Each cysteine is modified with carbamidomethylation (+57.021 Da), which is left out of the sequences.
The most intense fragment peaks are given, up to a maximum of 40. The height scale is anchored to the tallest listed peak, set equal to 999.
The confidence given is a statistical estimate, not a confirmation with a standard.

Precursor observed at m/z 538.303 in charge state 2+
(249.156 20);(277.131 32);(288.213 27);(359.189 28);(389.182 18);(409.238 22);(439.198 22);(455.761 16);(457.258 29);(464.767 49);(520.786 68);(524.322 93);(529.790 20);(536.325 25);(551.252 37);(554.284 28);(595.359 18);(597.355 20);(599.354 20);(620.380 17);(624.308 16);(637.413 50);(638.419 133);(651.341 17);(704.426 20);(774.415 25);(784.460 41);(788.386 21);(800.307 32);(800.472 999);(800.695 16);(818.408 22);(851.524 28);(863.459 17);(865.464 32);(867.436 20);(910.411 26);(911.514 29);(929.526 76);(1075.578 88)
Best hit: FQYLVHLR
Conf.: almost certain, 99%
PTMs: none
Monoisotopic mass: 1074.5974 Da
Share of listed intensity explained: 56%
Species: Periconia digitata
Residues whose order the peaks leave open: H6-R8
Interpreted peaks:
800.472  y(6)
524.322  y(4)
637.413  y(5)
464.767  y(7)++
911.514  y(7)-NH3
439.198  b(3)
529.790  precursor-NH3++
651.341  b(5)
620.380  y(5)-NH3

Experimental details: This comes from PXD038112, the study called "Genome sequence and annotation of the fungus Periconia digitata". Derived from Periconia digitata. Sample details: strain: Y3 (CNCM I-4278); material: mycelium. Digested with trypsin. What were the spectra measured on? timsTOF Pro.